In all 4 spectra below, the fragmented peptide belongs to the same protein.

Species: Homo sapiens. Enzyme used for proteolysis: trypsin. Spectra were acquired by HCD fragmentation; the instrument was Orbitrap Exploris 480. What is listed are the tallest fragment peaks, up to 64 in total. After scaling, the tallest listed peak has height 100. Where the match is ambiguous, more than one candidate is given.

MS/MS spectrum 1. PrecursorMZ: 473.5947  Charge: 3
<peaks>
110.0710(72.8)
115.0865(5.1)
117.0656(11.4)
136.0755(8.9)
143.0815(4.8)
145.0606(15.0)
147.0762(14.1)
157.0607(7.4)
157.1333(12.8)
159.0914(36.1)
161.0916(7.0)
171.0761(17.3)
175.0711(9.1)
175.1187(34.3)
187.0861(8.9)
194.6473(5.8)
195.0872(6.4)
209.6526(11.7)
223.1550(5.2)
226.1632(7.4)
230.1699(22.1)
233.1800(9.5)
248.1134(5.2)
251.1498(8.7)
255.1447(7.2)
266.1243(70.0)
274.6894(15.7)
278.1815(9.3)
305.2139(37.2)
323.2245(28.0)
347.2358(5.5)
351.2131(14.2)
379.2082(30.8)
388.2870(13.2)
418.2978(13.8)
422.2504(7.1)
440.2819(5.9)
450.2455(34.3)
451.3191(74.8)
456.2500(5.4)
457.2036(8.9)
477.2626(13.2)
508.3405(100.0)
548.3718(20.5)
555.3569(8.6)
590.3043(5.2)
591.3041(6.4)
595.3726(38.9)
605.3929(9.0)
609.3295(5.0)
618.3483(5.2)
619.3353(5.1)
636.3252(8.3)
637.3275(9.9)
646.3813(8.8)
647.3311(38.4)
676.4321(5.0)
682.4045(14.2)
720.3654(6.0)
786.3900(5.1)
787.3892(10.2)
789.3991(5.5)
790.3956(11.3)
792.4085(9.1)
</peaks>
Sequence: AGHIAWTSSGK[TMTpro] - near certain, 99%
Interpreted peaks: 508.3405 y2 | 451.3191 y1 | 110.0710 imm H | 266.1243 b3 | 595.3726 y3 | 305.2139 intact tag | 159.0914 imm W | 450.2455 b5 | 379.2082 b4 | 145.0606 int. SG | 351.2131 a4 | 682.4045 y4 | 147.0762 int. SS-CO | 117.0656 int. SG-CO | 175.0711 int. SS | 251.1498 int. HI | 636.3252 b6 | 226.1632 y1++ | 157.0607 int. SS-H2O | 422.2504 a5 | 195.0872 int. GH | 223.1550 int. HI-CO | 248.1134 b3-H2O

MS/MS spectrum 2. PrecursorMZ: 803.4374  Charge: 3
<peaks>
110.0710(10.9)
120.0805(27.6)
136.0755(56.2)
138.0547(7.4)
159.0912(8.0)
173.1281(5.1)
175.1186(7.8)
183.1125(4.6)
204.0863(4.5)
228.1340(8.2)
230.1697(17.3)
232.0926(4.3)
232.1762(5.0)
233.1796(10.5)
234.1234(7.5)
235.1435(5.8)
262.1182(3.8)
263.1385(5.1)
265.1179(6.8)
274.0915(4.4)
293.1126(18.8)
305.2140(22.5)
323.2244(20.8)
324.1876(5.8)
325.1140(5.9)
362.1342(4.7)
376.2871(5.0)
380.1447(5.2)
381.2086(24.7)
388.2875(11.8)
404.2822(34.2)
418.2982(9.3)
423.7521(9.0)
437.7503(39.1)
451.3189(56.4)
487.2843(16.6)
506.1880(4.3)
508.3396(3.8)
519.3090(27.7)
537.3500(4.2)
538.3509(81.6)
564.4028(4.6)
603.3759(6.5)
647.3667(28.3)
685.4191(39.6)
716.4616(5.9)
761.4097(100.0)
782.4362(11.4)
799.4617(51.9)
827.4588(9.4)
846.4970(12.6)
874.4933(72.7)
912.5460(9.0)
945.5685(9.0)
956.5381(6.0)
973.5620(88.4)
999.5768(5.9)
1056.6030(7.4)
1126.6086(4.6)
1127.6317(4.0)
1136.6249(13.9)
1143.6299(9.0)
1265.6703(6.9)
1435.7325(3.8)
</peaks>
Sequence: [TMTpro]-VN[Deamidated]QNLVYESGSLNFSK[TMTpro] - near certain, 98%
Interpreted peaks: 761.4097 b4 | 973.5620 b6 | 538.3509 y2 | 874.4933 b5 | 451.3189 y1 | 136.0755 imm Y | 799.4617 y4 | 685.4191 y3 | 404.2822 b1 | 647.3667 b3 | 519.3090 b2 | 120.0805 imm F | 305.2140 intact tag | 293.1126 int. YE | 1136.6249 b7 | 846.4970 a5 | 782.4362 y4-NH3 | 1143.6299 y8 | 912.5460 y5 | 945.5685 a6 | 228.1340 int. NL | 234.1234 int. NF-CO | 1056.6030 y7 | 1265.6703 b8 | 265.1179 int. YE-CO | 956.5381 b6-NH3 | 999.5768 y6 | 235.1435 int. VY-CO | 380.1447 int. YES | 263.1385 int. VY | 376.2871 a1 | 362.1342 int. YES-H2O | 1126.6086 y8-NH3 | 232.0926 int. SGS | 262.1182 int. NF | 1435.7325 y10

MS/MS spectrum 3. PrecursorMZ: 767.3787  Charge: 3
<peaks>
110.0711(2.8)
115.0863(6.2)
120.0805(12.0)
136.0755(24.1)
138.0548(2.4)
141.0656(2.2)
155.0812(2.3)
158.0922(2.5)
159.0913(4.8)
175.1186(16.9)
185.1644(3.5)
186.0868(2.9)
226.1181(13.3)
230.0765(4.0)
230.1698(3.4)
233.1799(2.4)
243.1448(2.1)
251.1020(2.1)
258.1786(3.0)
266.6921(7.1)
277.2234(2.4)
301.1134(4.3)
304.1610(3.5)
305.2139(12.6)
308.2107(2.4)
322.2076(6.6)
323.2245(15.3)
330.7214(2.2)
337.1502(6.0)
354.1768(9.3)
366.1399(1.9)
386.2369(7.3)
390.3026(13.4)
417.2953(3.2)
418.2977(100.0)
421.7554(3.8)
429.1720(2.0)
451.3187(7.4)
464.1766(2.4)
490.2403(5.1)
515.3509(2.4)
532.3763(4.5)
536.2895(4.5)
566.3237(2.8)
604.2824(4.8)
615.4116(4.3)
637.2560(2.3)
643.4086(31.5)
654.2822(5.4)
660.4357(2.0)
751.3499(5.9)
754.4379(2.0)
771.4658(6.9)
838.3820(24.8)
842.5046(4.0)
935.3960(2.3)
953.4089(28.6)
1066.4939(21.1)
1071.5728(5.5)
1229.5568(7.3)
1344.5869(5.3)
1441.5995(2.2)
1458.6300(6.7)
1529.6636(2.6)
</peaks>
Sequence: [TMTpro]-LPQQANDYLN[Deamidated]SFNWER - near certain, 99%
Interpreted peaks: 418.2977 b1 | 643.4086 b3 | 953.4089 y7 | 838.3820 y6 | 136.0755 imm Y | 1066.4939 y8 | 175.1186 y1 | 390.3026 a1 | 226.1181 int. PQ | 305.2139 intact tag | 120.0805 imm F | 354.1768 int. PQQ | 1229.5568 y9 | 771.4658 b4 | 1458.6300 y11 | 751.3499 y5 | 1071.5728 b7 | 654.2822 int. PQQAND | 1344.5869 y10 | 490.2403 y3 | 159.0913 imm W | 604.2824 y4 | 615.4116 a3 | 301.1134 int. AND | 230.0765 int. ND | 842.5046 b5 | 304.1610 y2 | 186.0868 int. AN | 1529.6636 y12 | 158.0922 y1-NH3 | 464.1766 int. ANDY | 515.3509 b2 | 935.3960 y7-H2O | 1441.5995 y11-NH3 | 429.1720 int. QAND | 754.4379 b4-NH3

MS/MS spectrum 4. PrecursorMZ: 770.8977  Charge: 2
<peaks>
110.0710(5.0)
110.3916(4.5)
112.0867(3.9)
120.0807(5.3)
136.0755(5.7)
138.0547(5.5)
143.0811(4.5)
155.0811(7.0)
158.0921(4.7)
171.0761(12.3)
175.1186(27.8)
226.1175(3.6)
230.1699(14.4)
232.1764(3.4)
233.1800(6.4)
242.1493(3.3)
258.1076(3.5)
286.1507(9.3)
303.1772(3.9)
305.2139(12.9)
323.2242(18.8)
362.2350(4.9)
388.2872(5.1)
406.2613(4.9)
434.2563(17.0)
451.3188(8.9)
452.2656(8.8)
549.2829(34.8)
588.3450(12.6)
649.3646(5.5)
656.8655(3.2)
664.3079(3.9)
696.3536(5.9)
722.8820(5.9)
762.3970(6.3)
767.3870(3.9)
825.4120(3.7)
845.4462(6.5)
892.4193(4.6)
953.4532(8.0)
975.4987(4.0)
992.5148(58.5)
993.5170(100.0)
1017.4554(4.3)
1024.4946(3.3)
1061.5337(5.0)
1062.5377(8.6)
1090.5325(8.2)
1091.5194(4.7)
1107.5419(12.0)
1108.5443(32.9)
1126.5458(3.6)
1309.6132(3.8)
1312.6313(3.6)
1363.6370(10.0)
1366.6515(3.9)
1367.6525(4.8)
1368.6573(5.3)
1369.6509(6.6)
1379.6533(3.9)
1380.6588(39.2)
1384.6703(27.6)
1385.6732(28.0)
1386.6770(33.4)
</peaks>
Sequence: [TMTpro]-EN[Deamidated]FAGEATLQR - near certain, 99%
Interpreted peaks: 992.5148 y9 | 549.2829 b2 | 175.1186 y1 | 434.2563 b1 | 305.2139 intact tag | 588.3450 y5 | 1107.5419 y10 | 286.1507 y2-NH3 | 953.4532 b6 | 845.4462 y8 | 696.3536 b3 | 120.0807 imm F | 406.2613 a1 | 158.0921 y1-NH3 | 303.1772 y2 | 767.3870 b4 | 112.0867 imm R-NH3 | 258.1076 int. AGE | 1024.4946 b7

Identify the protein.
Apolipoprotein B-100 (APOB, P04114).